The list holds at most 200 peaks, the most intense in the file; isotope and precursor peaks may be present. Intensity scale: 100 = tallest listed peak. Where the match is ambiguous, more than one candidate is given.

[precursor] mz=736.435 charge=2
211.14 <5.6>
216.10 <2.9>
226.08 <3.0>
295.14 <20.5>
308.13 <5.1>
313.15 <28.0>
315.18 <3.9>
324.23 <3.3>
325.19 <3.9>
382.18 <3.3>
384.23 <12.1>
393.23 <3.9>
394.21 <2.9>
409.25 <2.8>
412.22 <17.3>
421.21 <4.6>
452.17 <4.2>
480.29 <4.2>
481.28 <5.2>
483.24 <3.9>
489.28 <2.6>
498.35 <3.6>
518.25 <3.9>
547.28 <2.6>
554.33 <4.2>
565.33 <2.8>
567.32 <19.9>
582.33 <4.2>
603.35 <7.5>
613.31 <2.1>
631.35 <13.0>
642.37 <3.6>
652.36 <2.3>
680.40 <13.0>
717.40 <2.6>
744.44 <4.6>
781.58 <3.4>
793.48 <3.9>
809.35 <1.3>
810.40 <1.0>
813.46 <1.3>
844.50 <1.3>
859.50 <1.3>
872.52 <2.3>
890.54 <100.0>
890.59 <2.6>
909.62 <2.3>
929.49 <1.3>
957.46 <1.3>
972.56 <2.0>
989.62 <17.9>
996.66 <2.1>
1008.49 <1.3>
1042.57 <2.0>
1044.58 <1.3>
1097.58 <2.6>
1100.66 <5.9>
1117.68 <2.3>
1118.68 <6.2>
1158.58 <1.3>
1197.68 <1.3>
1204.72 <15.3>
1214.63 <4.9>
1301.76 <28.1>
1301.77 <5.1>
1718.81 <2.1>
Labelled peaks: 480.29: y4+; 567.32: y5+ +S; 680.40: y6+ +I; 793.48: y7+ +L; 890.54: y8+ +P; 989.62: y9+ +V; 1117.68: y10+ +Q; 1204.72: y11+ +S; 1301.76: y12+ +P; 582.33: b6+; 872.52: y8-H2O+; 1100.66: y10-NH3+; 642.37: y12-H2O++; 554.33: a6+; 216.10: internal-SQ; 295.14: internal-PSQ-H2O; 313.15: internal-PSQ; 325.19: internal-QVP; 412.22: internal-PSQV; 421.21: internal-ISGY; 631.35: internal-PLISGY
Best hit: GLPSQVPLISGYIK - 0.99
Observed mass: 1470.855 Da

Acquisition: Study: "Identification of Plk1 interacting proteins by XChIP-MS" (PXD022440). Organism of origin: Xenopus laevis. Sample conditions: material: chromatin immunoprecipitate from sperm nuclei replicated in egg extract; extract: formaldehyde cross-linked chromatin immunoprecipitation, in-gel tryptic digest. Enzyme: trypsin. Acquired on TripleTOF 4600.